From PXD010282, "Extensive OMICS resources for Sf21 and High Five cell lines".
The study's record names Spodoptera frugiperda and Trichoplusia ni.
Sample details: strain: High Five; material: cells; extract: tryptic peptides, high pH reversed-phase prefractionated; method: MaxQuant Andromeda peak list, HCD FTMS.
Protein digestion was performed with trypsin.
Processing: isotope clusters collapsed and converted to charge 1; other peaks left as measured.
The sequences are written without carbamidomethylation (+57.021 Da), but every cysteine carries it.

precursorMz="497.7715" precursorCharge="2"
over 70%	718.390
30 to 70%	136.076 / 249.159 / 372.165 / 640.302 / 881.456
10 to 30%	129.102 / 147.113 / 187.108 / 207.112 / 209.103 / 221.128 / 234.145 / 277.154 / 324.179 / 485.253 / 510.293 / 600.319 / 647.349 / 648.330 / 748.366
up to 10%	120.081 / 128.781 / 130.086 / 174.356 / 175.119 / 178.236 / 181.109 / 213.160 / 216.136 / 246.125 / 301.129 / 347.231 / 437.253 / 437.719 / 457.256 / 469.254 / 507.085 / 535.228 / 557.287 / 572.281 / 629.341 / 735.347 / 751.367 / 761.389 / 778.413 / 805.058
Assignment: LYAHYLSK - confident, 99%
Chemical formula: C48H71N11O12
Theoretical neutral mass: 993.5284 Da
Error: +0.1 ppm
Cleavages seen: 7 of 7
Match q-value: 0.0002
Neutral mass: 993.528 Da
Residues the ladder does not order: none
Labelled peaks: 147.113 [y1], 234.145 [y2], 347.231 [y3], 510.293 [y4], 647.349 [y5], 324.179 [y5++], 718.390 [y6], 881.456 [y7], 277.154 [b2], 485.253 [b4], 761.389 [b6], 129.102 [y1-H2O], 130.086 [y1-NH3], 216.136 [y2-H2O], 629.341 [y5-H2O], 249.159 [a2], 457.256 [a4], 181.109 [int(AH-CO)], 209.103 [int(AH)], 301.129 [int(HY)], 372.165 [int(YAH)], 535.228 [int(YAHY)], 136.076 [imm Y]